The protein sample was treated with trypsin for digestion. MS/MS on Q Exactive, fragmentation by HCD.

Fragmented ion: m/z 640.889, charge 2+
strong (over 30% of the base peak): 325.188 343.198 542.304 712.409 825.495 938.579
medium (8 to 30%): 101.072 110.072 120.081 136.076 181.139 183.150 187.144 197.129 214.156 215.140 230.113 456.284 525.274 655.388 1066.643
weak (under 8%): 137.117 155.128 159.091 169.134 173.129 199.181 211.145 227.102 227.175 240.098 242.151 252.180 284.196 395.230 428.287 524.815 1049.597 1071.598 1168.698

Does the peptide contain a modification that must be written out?
Yes, the peptide carries a heavy SILAC label on R11.

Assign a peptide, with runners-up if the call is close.
ITQLLGLPTYR(+6.02)
Estimated confidence: confident

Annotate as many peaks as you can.
101.07  immonium Q
136.08  immonium Y
181.14  y_1
183.15  int LP-CO
187.14  a_2
197.13  b_2-H2O
199.18  int LL-CO
211.15  int LP
214.16  int QL-CO
215.14  b_2
227.18  int LL
230.11  int TQ
242.15  int QL
284.20  int LLG
325.19  b_3-H2O
343.20  b_3
428.29  a_4
456.28  b_4
524.82  y_9-H2O 2+
525.27  y_4-NH3
542.30  y_4
655.39  y_5
712.41  y_6
825.50  y_7
938.58  y_8
1066.64  y_9

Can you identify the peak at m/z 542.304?
m/z 542.304 corresponds to y_4, i.e. the last 4 residues (PTYR), charge 1+.

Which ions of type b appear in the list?
b2, b3 and b4.

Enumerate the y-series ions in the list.
y1, y4, y5, y6, y7, y8 and y9.